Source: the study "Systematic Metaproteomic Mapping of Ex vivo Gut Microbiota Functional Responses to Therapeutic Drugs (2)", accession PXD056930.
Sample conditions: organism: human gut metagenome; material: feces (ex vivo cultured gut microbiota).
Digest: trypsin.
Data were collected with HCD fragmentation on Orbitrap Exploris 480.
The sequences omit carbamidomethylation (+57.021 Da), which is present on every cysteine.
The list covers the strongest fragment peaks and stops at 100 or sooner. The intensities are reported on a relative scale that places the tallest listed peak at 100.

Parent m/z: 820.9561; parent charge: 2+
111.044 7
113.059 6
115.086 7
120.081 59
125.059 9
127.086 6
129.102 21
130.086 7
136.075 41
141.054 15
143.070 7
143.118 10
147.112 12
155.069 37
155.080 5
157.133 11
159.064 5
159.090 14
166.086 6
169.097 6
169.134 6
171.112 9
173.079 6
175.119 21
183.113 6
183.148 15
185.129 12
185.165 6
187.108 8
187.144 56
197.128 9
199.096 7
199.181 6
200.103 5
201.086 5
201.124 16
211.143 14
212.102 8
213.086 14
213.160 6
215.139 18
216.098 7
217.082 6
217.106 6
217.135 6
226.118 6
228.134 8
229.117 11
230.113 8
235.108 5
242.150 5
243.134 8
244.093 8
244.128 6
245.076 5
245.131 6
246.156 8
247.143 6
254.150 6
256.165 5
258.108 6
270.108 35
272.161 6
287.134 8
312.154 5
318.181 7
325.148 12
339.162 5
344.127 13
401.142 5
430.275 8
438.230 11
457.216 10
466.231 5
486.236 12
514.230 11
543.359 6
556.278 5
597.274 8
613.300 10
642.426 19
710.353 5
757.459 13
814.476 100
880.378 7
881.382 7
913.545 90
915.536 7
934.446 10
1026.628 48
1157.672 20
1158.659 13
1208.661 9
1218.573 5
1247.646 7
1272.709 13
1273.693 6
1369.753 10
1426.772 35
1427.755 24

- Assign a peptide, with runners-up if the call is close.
  TIGPDMLVGDVIALAR
Confidence in the match: secure
Also possible: none close

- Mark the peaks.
  175.119 [y1] | 187.144 [a2] | 197.128 [b2-H2O] | 215.139 [b2] | 246.156 [y2] | 254.150 [b3-H2O] | 256.165 [int ALA] | 270.108 [int GPD] | 272.161 [b3] | 344.127 [int PDM] | 430.275 [y4] | 466.231 [b5-H2O] | 543.359 [y5] | 556.278 [int PDMLV] | 597.274 [b6-H2O] | 613.300 [int PDMLVG] | 642.426 [y6] | 710.353 [b7-H2O] | 757.459 [y7] | 814.476 [y8] | 913.545 [y9] | 1026.628 [y10] | 1157.672 [y11] | 1272.709 [y12] | 1369.753 [y13] | 1426.772 [y14]

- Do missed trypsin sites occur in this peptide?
  Count: 0.

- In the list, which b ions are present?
  b2 and b3.